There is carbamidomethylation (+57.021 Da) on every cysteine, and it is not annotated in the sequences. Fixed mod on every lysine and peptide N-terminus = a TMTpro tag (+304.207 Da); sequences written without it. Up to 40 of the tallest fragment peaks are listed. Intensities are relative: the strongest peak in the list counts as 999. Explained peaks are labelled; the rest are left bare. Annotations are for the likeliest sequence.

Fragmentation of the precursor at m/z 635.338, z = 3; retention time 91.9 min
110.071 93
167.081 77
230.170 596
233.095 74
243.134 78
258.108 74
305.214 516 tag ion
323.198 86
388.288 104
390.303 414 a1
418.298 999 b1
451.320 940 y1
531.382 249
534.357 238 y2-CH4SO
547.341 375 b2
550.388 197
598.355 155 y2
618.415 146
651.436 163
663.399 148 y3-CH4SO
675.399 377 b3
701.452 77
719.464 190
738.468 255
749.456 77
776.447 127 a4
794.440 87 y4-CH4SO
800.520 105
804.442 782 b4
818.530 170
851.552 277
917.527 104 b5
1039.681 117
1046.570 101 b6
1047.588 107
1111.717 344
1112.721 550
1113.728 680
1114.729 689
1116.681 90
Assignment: IEQEIEMEM[+15.9949]K, 0.98
Formula: C69[13C]14H140N14[15N]4O27S2; Monoisotopic mass: 1902.9928 Da; Intensity explained: 49%; From protein: Titin (TTN, Q8WZ42); Observed mass: 1902.992 Da

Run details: Sample: Homo sapiens. Proteins were digested with trypsin. Acquired on Orbitrap Exploris 480 with HCD.